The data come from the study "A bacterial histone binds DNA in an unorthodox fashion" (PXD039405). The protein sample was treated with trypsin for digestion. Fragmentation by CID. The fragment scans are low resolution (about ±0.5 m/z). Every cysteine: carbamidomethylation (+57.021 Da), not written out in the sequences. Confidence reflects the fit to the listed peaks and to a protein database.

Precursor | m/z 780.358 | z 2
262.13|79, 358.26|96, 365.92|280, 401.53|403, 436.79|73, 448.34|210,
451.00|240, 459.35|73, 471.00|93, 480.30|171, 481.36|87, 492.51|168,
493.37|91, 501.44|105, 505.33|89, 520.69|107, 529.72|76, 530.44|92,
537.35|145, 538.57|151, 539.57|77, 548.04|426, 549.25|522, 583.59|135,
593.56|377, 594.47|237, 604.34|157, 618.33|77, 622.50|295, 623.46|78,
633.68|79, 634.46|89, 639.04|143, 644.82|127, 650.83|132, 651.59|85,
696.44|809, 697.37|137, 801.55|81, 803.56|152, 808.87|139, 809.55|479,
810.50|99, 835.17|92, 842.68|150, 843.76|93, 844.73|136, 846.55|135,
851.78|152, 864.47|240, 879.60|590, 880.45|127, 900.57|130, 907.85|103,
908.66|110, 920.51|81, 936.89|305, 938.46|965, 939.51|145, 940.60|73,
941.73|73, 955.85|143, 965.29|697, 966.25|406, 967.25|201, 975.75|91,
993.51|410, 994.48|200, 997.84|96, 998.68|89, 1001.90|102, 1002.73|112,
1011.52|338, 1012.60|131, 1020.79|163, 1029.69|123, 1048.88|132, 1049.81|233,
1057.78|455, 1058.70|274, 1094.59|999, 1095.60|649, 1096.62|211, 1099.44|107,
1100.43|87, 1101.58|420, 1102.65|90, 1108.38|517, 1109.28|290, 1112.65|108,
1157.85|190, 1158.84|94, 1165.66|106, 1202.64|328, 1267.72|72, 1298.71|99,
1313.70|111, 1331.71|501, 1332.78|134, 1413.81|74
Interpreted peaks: y2 = 262.13; y4 = 448.34; y5 = 549.25; y6 = 696.44; y7 = 809.55; y8 = 938.46; y9 = 1101.58; y10 = 1202.64; y11 = 1331.71; b3 = 358.26; b4 = 459.35; b7 = 864.47; b8 = 1011.52; b9 = 1112.65; b11 = 1298.71; b12 = 1413.81; y8-18 = 920.51; y11-18 = 1313.70; b5-18 = 604.34; b7-18 = 846.55; b8-18 = 993.51; b9-18 = 1094.59; y6 isotope = 697.37; y7 isotope = 810.50; y8 isotope = 939.51; b8-18 isotope = 994.48; b8 isotope = 1012.60; b9-18 isotope = 1095.60; y9 isotope = 1102.65; y11 isotope = 1332.78
Top candidate: VEETYELFTGEDK [0.99]
Chemical formula: C69H102N14O27
Explained intensity: 42%
Bond coverage: 10 of 12